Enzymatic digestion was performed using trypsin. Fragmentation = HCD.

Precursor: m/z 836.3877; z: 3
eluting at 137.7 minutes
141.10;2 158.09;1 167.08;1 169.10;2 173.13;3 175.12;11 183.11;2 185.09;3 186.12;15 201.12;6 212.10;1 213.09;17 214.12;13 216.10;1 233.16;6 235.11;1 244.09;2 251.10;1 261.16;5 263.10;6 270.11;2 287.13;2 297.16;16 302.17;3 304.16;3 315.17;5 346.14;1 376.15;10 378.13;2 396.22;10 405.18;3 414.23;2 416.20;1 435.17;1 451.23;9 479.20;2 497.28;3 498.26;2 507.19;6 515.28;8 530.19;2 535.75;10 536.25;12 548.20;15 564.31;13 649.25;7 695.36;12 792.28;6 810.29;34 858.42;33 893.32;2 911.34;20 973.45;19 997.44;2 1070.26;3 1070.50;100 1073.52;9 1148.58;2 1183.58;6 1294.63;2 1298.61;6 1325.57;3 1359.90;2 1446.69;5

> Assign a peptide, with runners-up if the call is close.
NVTVTPDGYDFDIPDYMLFER
Estimated probability: 99%

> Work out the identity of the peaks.
ion	m/z
y_1	175.12
y_2	304.16
y_3	451.23
y_4	564.31
y_5	695.36
y_6	858.42
y_7	973.45
y_8	1070.50
y_8²⁺	535.75
y_9	1183.58
y_10	1298.61
b_2	214.12
b_3	315.17
b_4	414.23
b_5	515.28
y_1-NH3	158.09
y_2-NH3	287.13
b_3-H2O	297.16
b_4-H2O	396.22
b_5-H2O	497.28
a_2	186.12
internal VT-CO	173.13
internal VT-H2O	183.11
internal PD-CO	185.09
internal VT	201.12
internal PD	213.09
internal LF-CO	233.16
internal DF-CO	235.11
internal LF	261.16
internal DF	263.10
internal PDG	270.11
internal TVT	302.17
internal PDY	376.15
internal DFD	378.13
internal PDYM	507.19
internal PDGYD	548.20
y_8²⁺ M+1	536.25

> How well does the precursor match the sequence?
The error is +2.0 ppm relative to the theoretical m/z of 836.3860.

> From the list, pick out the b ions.
b2, b3, b4 and b5.

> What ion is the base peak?
That peak, m/z 1070.50, is y_8: the last 8 residues (PDYMLFER), charge 1+.

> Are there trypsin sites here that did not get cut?
Zero missed sites.